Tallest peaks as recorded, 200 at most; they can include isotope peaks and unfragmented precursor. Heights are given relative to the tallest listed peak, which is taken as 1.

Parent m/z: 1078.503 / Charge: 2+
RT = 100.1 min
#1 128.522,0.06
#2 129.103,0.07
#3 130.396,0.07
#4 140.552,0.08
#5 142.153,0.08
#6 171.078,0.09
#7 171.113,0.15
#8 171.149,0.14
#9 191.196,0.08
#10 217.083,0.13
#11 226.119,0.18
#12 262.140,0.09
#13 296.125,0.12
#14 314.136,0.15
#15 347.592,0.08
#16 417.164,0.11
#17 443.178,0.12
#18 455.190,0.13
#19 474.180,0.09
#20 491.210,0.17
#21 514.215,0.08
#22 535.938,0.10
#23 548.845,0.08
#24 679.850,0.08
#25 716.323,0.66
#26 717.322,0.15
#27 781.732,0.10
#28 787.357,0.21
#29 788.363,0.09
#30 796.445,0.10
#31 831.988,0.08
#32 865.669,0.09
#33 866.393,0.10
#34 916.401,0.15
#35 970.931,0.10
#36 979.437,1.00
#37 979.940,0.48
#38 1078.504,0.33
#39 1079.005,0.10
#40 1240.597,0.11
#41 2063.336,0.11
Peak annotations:
m/z 979.437: y18++
m/z 716.323: y6
m/z 979.940: y18++ M+1
m/z 1078.504: precursor++
m/z 787.357: y7
m/z 226.119: int. PQ
m/z 491.210: y4
m/z 314.136: int. PTD
m/z 916.401: y8
m/z 717.322: y6 M+1
m/z 171.149: a2
m/z 217.083: int. TD
m/z 455.190: int. PQND
m/z 443.178: int. PTDE
m/z 296.125: int. PTD-H2O
m/z 1240.597: b12
m/z 417.164: int. TDEA
m/z 1079.005: precursor++ M+1
m/z 970.931: y18-NH3++
m/z 788.363: y7 M+1
m/z 262.140: y2
m/z 474.180: y4-NH3
m/z 514.215: int. PTDEA
m/z 129.103: y1-H2O
Potential peptides: {"VVPTDEATDVNVEAPQNDDK": "90%"}
Modifications: none
Chemical formula: C89H142N24O38
Calculated monoisotopic mass: 2154.9917 Da
Backbone bonds with an ion: 6 of 19
Species: Brugia malayi
Neutral mass: 2154.991 Da

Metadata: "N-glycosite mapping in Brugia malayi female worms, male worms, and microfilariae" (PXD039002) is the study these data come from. The origin of the sample is Brugia malayi. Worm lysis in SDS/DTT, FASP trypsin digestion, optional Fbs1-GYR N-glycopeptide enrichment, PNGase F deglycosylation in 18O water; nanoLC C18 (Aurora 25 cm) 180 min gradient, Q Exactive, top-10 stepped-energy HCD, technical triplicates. Conditions of this sample: material: whole worms; time: adult male; treatment: PNGase F deglycosylation in 18O water; extract: total tryptic peptides (no enrichment). Digested with trypsin. Instrument of acquisition: Q Exactive.